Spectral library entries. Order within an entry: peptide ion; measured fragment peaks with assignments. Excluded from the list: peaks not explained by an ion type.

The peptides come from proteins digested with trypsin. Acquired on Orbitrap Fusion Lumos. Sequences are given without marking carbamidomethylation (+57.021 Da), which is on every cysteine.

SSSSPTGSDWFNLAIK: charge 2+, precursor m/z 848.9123
120.080 [23] imm(F)
129.102 [80] y1-18
130.086 [81] y1-17
147.076 [188] a2
147.112 [186] y1
157.060 [218] b2-18
157.097 [48] internal SP-28
159.077 [21] internal TG
159.091 [55] imm(W)
171.113 [157] internal PT-28
175.071 [345] b2
181.096 [42] internal PT-18
185.092 [56] internal SP
199.107 [127] internal PT
228.133 [44] internal NL
242.185 [25] y2-18
244.092 [297] b3-18
260.197 [190] y2
262.118 [40] internal FN
299.171 [59] internal NLA
331.124 [228] b4-18
331.233 [202] y3
343.161 [43] internal SPTG
349.135 [36] b4
375.202 [31] internal FNL
444.316 [100] y4
446.240 [36] internal FNLA
448.198 [41] internal WFN
458.186 [165] internal PTGSD
558.360 [218] y5
563.224 [20] internal DWFN
705.430 [228] y6
709.362 [25] y13-18^2+
709.855 [20] y13-17^2+
718.356 [26] y13^2+
1006.534 [176] y8
1093.567 [192] y9
1150.588 [532] y10
1233.615 [39] y11-18
1251.636 [372] y11
1330.667 [94] y12-18
1348.687 [1000] y12
Conf.: 0.99